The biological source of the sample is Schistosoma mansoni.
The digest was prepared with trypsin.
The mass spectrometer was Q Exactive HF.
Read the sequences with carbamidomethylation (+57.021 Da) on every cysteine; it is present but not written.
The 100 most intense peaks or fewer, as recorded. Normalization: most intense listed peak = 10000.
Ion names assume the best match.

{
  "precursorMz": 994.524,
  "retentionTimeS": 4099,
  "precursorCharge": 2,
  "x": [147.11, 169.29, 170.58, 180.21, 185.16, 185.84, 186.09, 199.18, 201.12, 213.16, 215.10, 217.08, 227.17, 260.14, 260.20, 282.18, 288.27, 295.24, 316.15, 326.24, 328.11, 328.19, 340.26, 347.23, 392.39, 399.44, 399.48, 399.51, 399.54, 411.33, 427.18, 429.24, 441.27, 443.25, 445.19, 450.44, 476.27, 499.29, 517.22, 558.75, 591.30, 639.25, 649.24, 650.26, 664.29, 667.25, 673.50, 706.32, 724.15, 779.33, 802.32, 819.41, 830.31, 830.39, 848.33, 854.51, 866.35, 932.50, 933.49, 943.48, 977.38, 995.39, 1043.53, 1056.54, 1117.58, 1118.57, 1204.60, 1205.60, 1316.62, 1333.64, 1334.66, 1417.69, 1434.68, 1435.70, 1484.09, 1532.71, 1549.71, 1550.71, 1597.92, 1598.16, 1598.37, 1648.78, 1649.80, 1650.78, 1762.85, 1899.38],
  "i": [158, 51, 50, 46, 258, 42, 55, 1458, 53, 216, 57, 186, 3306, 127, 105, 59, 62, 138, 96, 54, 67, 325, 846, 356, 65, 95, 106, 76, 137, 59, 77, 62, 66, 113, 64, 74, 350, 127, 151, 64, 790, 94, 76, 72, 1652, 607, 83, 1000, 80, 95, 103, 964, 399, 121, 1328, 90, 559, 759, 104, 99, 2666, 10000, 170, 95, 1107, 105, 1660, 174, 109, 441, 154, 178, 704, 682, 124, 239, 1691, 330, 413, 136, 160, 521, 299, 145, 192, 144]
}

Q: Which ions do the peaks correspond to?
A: 147.11: y1 +K; 260.20: y2 +L; 347.23: y3 +S; 476.27: y4 +E; 591.30: y5 +D; 706.32: y6 +D; 819.41: y7 +L; 932.50: y8 +L; 1117.58: y10 +GQ; 1204.60: y11 +S; 1333.64: y12 +E; 1434.68: y13 +T; 1549.71: y14 +D; 1648.78: y15 +V; 227.17: b2 +LL; 340.26: b3 +I; 1056.54: b10; 1043.53: y9-NH3; 1316.62: y12-NH3; 1417.69: y13-NH3; 1532.71: y14-NH3; 199.18: a2; 185.16: IV-CO internal; 186.09: GQ internal; 201.12: SL internal; 213.16: IV internal; 215.10: VD internal; 217.08: DT internal; 316.15: VDT internal; 326.24: LIV internal; 328.19: IVD internal; 429.24: IVDT internal; 441.27: LIVD internal; 445.19: VDTE internal; 933.49: y8 M+1; 1118.57: y10 M+1; 1205.60: y11 M+1; 1334.66: y12 M+1; 1435.70: y13 M+1; 1550.71: y14 M+1

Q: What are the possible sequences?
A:
#1 LLIVDTESGQLLDDESLK, confident